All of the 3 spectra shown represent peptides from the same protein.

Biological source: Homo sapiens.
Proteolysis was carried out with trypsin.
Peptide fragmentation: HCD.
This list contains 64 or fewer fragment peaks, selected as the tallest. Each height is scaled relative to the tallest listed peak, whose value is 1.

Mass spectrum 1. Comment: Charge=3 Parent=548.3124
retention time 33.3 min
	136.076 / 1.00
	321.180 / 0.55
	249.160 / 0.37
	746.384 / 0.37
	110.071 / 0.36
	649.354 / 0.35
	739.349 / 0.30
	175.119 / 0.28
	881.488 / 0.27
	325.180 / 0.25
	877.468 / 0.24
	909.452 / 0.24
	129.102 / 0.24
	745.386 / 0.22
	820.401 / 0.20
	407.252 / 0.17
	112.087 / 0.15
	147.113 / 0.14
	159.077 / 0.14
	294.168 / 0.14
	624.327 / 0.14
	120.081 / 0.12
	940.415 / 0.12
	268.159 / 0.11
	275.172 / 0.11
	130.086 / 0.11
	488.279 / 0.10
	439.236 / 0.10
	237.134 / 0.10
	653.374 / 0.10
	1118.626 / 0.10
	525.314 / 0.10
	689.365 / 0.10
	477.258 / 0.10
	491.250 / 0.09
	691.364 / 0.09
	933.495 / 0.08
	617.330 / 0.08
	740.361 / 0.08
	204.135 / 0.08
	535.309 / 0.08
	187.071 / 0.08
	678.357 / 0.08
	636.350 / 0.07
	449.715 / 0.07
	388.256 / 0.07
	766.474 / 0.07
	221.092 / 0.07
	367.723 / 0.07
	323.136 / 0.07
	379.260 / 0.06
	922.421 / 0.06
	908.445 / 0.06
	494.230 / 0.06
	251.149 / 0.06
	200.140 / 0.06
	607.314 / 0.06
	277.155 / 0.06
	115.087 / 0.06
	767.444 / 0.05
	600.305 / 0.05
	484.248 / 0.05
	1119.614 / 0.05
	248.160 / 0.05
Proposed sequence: RHIQNIDIQHLAGK - 99%
Peak assignments: 147.113 is y1 | 204.135 is y2 | 275.172 is y3 | 388.256 is y4 | 525.314 is y5 | 653.374 is y6 | 881.488 is y8 | 294.168 is b2 | 407.252 is b3 | 535.309 is b4 | 268.159 is b4++ | 649.354 is b5 | 325.180 is b5++ | 877.468 is b7 | 439.236 is b7++ | 129.102 is y1-H2O | 130.086 is y1-NH3 | 636.350 is y6-NH3 | 379.260 is a3 | 110.071 is immonium H | 112.087 is immonium R-NH3

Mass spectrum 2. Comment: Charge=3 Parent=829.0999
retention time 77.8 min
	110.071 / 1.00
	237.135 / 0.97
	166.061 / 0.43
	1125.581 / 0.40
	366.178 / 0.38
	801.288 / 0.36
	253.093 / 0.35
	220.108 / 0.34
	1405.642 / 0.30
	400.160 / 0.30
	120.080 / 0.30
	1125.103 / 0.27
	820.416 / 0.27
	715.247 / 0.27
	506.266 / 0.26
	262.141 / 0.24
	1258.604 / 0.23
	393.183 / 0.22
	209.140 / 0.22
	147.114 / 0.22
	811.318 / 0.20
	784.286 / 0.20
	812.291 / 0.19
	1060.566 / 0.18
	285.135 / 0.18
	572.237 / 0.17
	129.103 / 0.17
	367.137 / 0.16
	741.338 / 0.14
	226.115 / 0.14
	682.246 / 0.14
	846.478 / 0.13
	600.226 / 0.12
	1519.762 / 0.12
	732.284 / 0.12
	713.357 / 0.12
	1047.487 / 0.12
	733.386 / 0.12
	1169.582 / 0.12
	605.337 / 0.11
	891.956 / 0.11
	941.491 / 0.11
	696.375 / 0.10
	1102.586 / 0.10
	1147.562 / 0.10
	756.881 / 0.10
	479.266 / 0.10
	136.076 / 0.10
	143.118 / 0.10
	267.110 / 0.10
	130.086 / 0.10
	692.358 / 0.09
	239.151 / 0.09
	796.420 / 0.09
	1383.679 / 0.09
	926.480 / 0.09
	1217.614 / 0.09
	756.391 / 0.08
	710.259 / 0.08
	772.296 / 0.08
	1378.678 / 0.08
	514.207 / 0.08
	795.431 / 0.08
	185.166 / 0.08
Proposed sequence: VHELIERYEVDQQIQVLMDK - 99%
Peak assignments: 147.114 is y1 | 262.141 is y2 | 393.183 is y3 | 506.266 is y4 | 605.337 is y5 | 733.386 is y6 | 846.478 is y7 | 1102.586 is y9 | 1217.614 is y10 | 1060.566 is y17++ | 237.135 is b2 | 366.178 is b3 | 479.266 is b4 | 1169.582 is b9 | 1383.679 is b11 | 692.358 is b11++ | 756.391 is b12++ | 820.416 is b13++ | 129.103 is y1-H2O | 130.086 is y1-NH3 | 209.140 is a2 | 267.110 is int(HE) | 110.071 is immonium H | 136.076 is immonium Y

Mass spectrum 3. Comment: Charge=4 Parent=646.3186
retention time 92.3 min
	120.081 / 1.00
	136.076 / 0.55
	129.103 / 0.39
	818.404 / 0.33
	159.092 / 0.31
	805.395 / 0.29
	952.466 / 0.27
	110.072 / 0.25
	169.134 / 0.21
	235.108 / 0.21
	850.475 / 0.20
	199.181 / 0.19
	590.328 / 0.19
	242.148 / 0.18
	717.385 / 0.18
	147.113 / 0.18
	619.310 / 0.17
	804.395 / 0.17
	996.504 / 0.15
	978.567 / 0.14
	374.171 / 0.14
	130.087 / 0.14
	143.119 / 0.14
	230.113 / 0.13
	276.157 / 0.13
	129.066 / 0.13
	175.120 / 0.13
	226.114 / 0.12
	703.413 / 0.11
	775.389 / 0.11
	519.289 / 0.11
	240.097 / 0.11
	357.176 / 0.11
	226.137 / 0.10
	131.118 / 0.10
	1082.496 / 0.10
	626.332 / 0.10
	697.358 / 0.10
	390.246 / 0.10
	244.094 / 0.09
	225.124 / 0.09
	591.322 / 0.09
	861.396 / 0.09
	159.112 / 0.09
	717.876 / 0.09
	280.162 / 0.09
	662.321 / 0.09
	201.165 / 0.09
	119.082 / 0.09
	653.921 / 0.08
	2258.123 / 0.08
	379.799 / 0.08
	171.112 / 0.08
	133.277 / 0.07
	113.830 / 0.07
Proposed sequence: LQDFSDQLSDYYEKFIAESKR - 99%
Peak assignments: 175.120 is y1 | 390.246 is y3 | 519.289 is y4 | 590.328 is y5 | 703.413 is y6 | 850.475 is y7 | 978.567 is y8 | 717.385 is y11++ | 818.404 is y13++ | 996.504 is y16++ | 242.148 is b2 | 357.176 is b3 | 225.124 is b2-NH3 | 120.081 is immonium F | 136.076 is immonium Y

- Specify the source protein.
  Apolipoprotein B-100 (APOB, P04114).